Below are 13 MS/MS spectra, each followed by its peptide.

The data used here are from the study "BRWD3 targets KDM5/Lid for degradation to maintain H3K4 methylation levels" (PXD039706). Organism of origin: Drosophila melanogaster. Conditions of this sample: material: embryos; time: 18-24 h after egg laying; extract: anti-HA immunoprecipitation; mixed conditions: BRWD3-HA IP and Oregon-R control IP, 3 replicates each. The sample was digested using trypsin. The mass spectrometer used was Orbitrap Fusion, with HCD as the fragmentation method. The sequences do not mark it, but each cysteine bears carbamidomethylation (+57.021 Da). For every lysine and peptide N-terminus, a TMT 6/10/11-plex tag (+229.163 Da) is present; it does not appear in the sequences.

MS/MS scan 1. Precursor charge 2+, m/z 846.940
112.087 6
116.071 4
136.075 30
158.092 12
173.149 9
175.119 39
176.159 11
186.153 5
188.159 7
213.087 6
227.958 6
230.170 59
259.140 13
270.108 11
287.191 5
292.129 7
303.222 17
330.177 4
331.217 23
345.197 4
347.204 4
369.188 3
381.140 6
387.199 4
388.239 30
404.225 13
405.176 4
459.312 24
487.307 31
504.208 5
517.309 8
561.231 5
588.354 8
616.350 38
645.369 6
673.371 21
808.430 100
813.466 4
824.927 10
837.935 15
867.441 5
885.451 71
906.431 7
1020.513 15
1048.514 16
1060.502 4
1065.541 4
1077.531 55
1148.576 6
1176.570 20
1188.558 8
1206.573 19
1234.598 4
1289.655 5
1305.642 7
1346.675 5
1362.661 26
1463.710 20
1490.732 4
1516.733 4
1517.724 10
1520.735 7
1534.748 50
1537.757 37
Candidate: TGVEGPDYQLGATR (confidence 99%)
Explained intensity: 78% | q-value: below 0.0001 | Protein: Myosin 10A, isoform D (Myo10A, Q0KHU0) | Residues: 811-824
Assigned peaks: y1 = 175.119 | y3 = 347.204 | y4 = 404.225 | y5 = 517.309 | y6 = 645.369 | y7 = 808.430 | y9 = 1020.513 | y10 = 1077.531 | y11 = 1206.573 | y12 = 1305.642 | y13 = 1362.661 | b1 = 331.217 | b2 = 388.239 | b3 = 487.307 | b4 = 616.350 | b5 = 673.371 | b7 = 885.451 | b8 = 1048.514 | b9 = 1176.570 | b10 = 1289.655 | b11 = 1346.675 | y1-NH3 = 158.092 | y2-NH3 = 259.140 | y3-NH3 = 330.177 | y4-NH3 = 387.199 | y8-NH3 = 906.431 | y10-NH3 = 1060.502 | y11-H2O = 1188.558 | b7-H2O = 867.441 | a1 = 303.222 | a3 = 459.312 | a4 = 588.354 | a9 = 1148.576 | prec-H2O++ = 837.935 | int(PD) = 213.087 | int(GPD) = 270.108 | int(YQ) = 292.129 | int(PDYQ) = 504.208 | immonium R-NH3 = 112.087 | immonium Y = 136.075 | cleaved tag = 230.170

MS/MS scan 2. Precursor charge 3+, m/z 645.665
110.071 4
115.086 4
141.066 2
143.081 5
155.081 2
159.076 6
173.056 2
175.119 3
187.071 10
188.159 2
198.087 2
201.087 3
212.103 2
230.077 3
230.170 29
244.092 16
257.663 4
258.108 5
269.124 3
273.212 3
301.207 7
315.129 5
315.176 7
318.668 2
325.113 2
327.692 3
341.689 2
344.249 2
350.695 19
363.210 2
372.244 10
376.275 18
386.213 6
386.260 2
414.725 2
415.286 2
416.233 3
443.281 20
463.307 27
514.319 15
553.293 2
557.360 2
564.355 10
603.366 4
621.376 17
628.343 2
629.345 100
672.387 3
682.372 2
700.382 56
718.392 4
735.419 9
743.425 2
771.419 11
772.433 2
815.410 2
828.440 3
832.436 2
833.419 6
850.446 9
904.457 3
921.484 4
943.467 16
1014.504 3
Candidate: AAAADAAGDAADNGTSK (confidence 99%)
Explained intensity: 84% | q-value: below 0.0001 | Protein: Bacchus (Bacc, Q9VQF7) | Residues: 40-56
Assigned peaks: y1 = 376.275 | y2 = 463.307 | y3 = 564.355 | y4 = 621.376 | y5 = 735.419 | y6 = 850.446 | y7 = 921.484 | b1 = 301.207 | b2 = 372.244 | b3 = 443.281 | b4 = 514.319 | b5 = 629.345 | b6 = 700.382 | b7 = 771.419 | b8 = 828.440 | b9 = 943.467 | b10 = 1014.504 | y4-H2O = 603.366 | y5-NH3 = 718.392 | y6-H2O = 832.436 | y6-NH3 = 833.419 | y7-NH3 = 904.457 | b6-H2O = 682.372 | a1 = 273.212 | a2 = 344.249 | a3 = 415.286 | a6 = 672.387 | a7 = 743.425 | int(AA-CO) = 115.086 | int(GT-H2O) = 141.066 | int(AA) = 143.081 | int(GT) = 159.076 | int(GD) = 173.056 | int(AD) = 187.071 | int(DN) = 230.077 | int(AGD) = 244.092 | int(AAD) = 258.108 | int(DAAG) = 315.129 | cleaved tag = 230.170

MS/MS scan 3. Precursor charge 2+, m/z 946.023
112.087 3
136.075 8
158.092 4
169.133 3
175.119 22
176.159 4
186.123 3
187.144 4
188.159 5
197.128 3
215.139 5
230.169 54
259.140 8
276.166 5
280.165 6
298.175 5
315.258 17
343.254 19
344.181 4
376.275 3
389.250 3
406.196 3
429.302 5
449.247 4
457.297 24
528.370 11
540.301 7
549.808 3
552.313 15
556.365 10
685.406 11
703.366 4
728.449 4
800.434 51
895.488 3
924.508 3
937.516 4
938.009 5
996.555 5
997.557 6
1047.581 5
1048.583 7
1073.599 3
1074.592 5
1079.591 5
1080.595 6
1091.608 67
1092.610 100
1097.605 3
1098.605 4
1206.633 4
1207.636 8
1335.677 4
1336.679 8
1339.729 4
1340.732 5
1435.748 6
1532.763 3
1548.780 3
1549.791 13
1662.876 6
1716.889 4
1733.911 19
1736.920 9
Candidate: LNVEDPVTLEYITR (confidence 99%)
Explained intensity: 65% | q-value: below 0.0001 | Protein: Proteasome subunit alpha type-7-1 (Prosalpha4, P22769) | Residues: 98-111
Assigned peaks: y1 = 175.119 | y2 = 276.166 | y3 = 389.250 | y4 = 552.313 | y7 = 895.488 | y9 = 1091.608 | y10 = 1206.633 | y11 = 1335.677 | y13 = 1548.780 | b1 = 343.254 | b2 = 457.297 | b3 = 556.365 | b4 = 685.406 | b5 = 800.434 | b7 = 996.555 | b8 = 1097.605 | b10 = 1339.729 | y1-NH3 = 158.092 | y2-NH3 = 259.140 | y9-H2O = 1073.599 | b8-H2O = 1079.591 | a1 = 315.258 | a2 = 429.302 | a3 = 528.370 | prec-NH3++ = 937.516 | int(PV-CO) = 169.133 | int(TL-CO) = 187.144 | int(PV) = 197.128 | int(TL) = 215.139 | int(PVT-H2O) = 280.165 | int(PVT) = 298.175 | int(TLE) = 344.181 | int(LEY) = 406.196 | int(PVTLE) = 540.301 | int(PVTLEY) = 703.366 | immonium R-NH3 = 112.087 | immonium Y = 136.075 | cleaved tag = 230.169 | b8-H2O 13C = 1080.595 | b8 13C = 1098.605 | b10 13C = 1340.732

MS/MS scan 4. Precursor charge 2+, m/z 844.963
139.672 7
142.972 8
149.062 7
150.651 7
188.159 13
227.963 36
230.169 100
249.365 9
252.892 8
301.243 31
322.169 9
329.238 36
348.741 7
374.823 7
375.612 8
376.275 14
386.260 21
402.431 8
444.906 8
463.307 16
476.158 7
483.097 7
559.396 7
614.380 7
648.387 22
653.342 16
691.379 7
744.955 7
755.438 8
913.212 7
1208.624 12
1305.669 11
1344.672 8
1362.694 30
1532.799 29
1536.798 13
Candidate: VGPPSSATDNASK (confidence 90%)
Explained intensity: 43% | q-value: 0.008 | Protein: FI01544p (Rab1, O18332) | Residues: 176-188
Assigned peaks: y1 = 376.275 | y2 = 463.307 | y4 = 648.387 | b1 = 329.238 | b2 = 386.260 | a1 = 301.243 | cleaved tag = 230.169

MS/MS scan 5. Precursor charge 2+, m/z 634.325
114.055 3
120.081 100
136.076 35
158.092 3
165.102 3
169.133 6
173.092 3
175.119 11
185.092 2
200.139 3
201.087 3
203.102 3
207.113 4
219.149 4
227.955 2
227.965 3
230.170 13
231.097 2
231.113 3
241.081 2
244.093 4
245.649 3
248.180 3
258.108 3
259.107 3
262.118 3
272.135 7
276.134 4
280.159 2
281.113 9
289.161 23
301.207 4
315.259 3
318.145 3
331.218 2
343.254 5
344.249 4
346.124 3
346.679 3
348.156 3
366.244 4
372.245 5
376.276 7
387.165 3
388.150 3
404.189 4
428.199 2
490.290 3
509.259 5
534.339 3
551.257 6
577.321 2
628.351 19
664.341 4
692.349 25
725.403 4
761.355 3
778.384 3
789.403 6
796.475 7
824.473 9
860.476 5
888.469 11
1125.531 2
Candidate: LM(+15.99)SDPVVFD (confidence 99%)
Explained intensity: 48% | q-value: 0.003
Assigned peaks: y2 = 281.113 | b1 = 343.254 | b2 = 490.290 | b3 = 577.321 | b4 = 692.349 | b5 = 789.403 | b6 = 888.469 | b4-CH4SO = 628.351 | b5-CH4SO = 725.403 | b6-CH4SO = 824.473 | a1 = 315.259 | a6 = 860.476 | immonium F = 120.081 | cleaved tag = 230.170

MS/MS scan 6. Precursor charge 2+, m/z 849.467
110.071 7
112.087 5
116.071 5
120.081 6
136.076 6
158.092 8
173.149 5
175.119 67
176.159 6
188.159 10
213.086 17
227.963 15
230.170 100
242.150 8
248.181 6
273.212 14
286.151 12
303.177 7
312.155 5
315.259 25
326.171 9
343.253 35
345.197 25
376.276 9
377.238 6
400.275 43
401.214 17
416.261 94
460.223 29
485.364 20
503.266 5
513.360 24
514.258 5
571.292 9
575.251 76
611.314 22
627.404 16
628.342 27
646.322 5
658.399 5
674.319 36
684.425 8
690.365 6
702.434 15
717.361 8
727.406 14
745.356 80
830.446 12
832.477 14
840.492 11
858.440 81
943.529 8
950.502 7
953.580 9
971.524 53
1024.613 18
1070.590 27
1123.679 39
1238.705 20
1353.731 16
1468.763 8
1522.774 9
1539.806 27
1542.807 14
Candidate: DDDVALIVPDLQR (confidence 99%)
Explained intensity: 70% | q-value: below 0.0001 | Protein: Ribosomal L1 domain-containing protein CG13096 (CG13096, Q9VLK2) | Residues: 332-344
Assigned peaks: y1 = 175.119 | y2 = 303.177 | y3 = 416.261 | y5 = 628.342 | y6 = 727.406 | y7 = 840.492 | y8 = 953.580 | y9 = 1024.613 | y10 = 1123.679 | y11 = 1238.705 | y12 = 1353.731 | b1 = 345.197 | b2 = 460.223 | b3 = 575.251 | b4 = 674.319 | b5 = 745.356 | b6 = 858.440 | b7 = 971.524 | b8 = 1070.590 | y1-NH3 = 158.092 | y2-NH3 = 286.151 | y4-NH3 = 514.258 | y5-NH3 = 611.314 | a4 = 646.322 | a5 = 717.361 | a6 = 830.446 | a7 = 943.529 | int(PD) = 213.086 | int(LQ) = 242.150 | int(VPD) = 312.155 | int(PDL) = 326.171 | immonium R-NH3 = 112.087 | cleaved tag = 230.170

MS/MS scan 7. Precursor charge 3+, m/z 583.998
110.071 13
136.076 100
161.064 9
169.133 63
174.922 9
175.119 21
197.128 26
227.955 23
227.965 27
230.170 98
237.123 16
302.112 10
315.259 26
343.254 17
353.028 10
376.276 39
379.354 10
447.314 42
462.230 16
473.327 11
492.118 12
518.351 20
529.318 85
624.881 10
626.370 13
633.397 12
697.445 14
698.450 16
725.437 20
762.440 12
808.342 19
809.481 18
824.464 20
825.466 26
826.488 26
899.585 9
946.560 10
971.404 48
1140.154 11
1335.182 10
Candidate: IGEPVTYENAAK (confidence 99%)
Explained intensity: 50% | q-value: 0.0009 | Protein: Replication protein A 70 kDa DNA-binding subunit (RPA1, Q24492) | Residues: 115-126
Assigned peaks: y1 = 376.276 | y2 = 447.314 | y3 = 518.351 | b1 = 343.254 | b3 = 529.318 | b4 = 626.370 | b5 = 725.437 | b6 = 826.488 | a1 = 315.259 | a5 = 697.445 | immonium Y = 136.076 | cleaved tag = 230.170

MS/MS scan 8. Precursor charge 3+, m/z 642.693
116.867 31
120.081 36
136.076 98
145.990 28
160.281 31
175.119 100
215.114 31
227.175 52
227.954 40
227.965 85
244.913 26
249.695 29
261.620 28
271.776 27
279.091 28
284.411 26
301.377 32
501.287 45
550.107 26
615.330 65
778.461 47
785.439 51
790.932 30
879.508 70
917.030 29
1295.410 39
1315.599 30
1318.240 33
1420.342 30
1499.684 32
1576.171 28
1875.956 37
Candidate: VGDNIGYVTFVLFPR (confidence 90%)
Explained intensity: 39% | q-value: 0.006 | Protein: Actin-related protein 2/3 complex subunit 2 (Arpc2, Q9VIM5) | Residues: 216-230
Assigned peaks: y1 = 175.119 | y6 = 778.461 | y7 = 879.508 | b3 = 501.287 | b4 = 615.330 | b6 = 785.439 | immonium F = 120.081 | immonium Y = 136.076

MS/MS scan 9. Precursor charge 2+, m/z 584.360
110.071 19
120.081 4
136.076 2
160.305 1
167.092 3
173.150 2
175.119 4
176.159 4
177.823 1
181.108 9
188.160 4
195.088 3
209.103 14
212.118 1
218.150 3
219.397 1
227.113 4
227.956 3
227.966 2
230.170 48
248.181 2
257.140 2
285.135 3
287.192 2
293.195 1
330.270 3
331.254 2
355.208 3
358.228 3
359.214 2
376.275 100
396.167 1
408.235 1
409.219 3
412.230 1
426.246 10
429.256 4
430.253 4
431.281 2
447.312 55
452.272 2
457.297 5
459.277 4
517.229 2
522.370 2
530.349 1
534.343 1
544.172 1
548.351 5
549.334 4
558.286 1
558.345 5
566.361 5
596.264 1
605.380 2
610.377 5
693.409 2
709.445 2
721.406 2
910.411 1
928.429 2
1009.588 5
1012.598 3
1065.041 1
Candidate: GATVYAK (confidence 99%)
Explained intensity: 58% | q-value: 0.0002
Assigned peaks: y1 = 376.275 | y2 = 447.312 | y3 = 610.377 | y4 = 709.445 | b1 = 287.192 | b2 = 358.228 | b3 = 459.277 | b4 = 558.345 | b5 = 721.406 | a3 = 431.281 | a4 = 530.349 | a5 = 693.409 | immonium Y = 136.076 | cleaved tag = 230.170

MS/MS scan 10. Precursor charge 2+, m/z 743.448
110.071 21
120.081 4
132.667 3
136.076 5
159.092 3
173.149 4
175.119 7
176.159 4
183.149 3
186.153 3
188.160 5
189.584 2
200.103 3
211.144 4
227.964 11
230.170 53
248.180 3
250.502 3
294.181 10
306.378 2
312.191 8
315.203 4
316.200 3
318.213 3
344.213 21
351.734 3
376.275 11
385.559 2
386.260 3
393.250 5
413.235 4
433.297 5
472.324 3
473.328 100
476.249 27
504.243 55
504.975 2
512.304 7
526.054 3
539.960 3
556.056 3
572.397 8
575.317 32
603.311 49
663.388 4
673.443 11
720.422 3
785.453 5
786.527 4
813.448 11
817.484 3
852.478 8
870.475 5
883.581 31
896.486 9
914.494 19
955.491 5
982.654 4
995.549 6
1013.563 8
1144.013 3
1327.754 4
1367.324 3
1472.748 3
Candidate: NCVPITVPK (confidence 99%)
Explained intensity: 74% | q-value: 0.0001 | Protein: Dumpy, isoform Q (dpy, M9PB30) | Residues: 21511-21519
Assigned peaks: y1 = 376.275 | y2 = 473.328 | y3 = 572.397 | y4 = 673.443 | y5 = 786.527 | y6 = 883.581 | y7 = 982.654 | b1 = 344.213 | b2 = 504.243 | b3 = 603.311 | b5 = 813.448 | b6 = 914.494 | b7 = 1013.563 | b6-H2O = 896.486 | b7-H2O = 995.549 | a2 = 476.249 | a3 = 575.317 | a5 = 785.453 | int(PI-CO) = 183.149 | int(PI) = 211.144 | int(PIT-H2O) = 294.181 | int(PIT) = 312.191 | cleaved tag = 230.170

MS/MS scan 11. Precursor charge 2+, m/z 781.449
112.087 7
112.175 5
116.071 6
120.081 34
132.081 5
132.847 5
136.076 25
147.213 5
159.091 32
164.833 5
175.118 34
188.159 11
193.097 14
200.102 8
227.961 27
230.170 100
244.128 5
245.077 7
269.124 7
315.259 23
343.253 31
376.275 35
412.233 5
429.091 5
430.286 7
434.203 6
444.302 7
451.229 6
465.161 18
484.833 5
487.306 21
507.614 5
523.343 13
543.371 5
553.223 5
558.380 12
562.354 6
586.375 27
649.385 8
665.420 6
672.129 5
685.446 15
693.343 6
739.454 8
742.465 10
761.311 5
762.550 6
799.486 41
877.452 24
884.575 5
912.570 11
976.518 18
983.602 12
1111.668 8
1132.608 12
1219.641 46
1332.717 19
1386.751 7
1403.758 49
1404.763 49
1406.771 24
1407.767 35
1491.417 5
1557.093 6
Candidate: LSGVVGGLAQFER (confidence 99%)
Explained intensity: 50% | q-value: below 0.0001 | Protein: E3 ubiquitin-protein ligase UBR1 (Ubr1, Q9VX91) | Residues: 1282-1294
Assigned peaks: y1 = 175.118 | y3 = 451.229 | y8 = 877.452 | y9 = 976.518 | y11 = 1132.608 | y12 = 1219.641 | b1 = 343.253 | b2 = 430.286 | b3 = 487.306 | b4 = 586.375 | b5 = 685.446 | b6 = 742.465 | b7 = 799.486 | b8 = 912.570 | b9 = 983.602 | b10 = 1111.668 | y3-NH3 = 434.203 | a1 = 315.259 | a4 = 558.380 | a8 = 884.575 | int(SGV) = 244.128 | immonium R-NH3 = 112.087 | immonium F = 120.081 | cleaved tag = 230.170

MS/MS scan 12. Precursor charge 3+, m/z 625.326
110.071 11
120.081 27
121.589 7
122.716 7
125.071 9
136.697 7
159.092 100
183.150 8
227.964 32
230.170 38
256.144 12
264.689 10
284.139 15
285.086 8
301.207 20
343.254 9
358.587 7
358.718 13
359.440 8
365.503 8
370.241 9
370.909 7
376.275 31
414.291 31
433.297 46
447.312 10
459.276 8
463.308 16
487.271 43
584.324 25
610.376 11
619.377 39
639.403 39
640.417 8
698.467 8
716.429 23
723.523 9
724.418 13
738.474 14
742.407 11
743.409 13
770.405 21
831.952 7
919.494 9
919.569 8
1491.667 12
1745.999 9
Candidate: AGEPWWDSPWGK (confidence 99%)
Explained intensity: 53% | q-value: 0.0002 | Protein: Cysteine--tRNA ligase, cytoplasmic (CysRS, Q7KN90) | Residues: 320-331
Assigned peaks: y1 = 376.275 | y2 = 433.297 | y3 = 619.377 | y4 = 716.429 | y4++ = 358.718 | b1 = 301.207 | b3 = 487.271 | b4 = 584.324 | b5 = 770.405 | a3 = 459.276 | a5 = 742.407 | int(PW-CO) = 256.144 | int(PW) = 284.139 | immonium W = 159.092 | cleaved tag = 230.170

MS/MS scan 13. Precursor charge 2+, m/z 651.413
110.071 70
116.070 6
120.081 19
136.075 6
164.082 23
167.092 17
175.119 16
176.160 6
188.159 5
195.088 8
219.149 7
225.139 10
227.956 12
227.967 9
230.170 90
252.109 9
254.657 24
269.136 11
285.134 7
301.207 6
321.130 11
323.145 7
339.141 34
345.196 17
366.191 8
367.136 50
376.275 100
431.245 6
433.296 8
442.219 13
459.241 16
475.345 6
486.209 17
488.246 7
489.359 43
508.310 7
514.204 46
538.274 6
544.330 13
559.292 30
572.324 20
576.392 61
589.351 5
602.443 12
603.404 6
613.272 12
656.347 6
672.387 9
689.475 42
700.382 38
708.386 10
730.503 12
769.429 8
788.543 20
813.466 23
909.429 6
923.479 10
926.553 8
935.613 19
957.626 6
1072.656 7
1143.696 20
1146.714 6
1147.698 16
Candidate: DNLQILK (confidence 99%)
Explained intensity: 35% | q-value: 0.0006 | Protein: N(Alpha)-acetyltransferase 15/16, isoform A (Naa15-16, Q9VWI2) | Residues: 113-119
Assigned peaks: y1 = 376.275 | y2 = 489.359 | y3 = 602.443 | y4 = 730.503 | y6 = 957.626 | b1 = 345.196 | b2 = 459.241 | b3 = 572.324 | b4 = 700.382 | b5 = 813.466 | b6 = 926.553 | a2 = 431.245 | a3 = 544.330 | a4 = 672.387 | cleaved tag = 230.170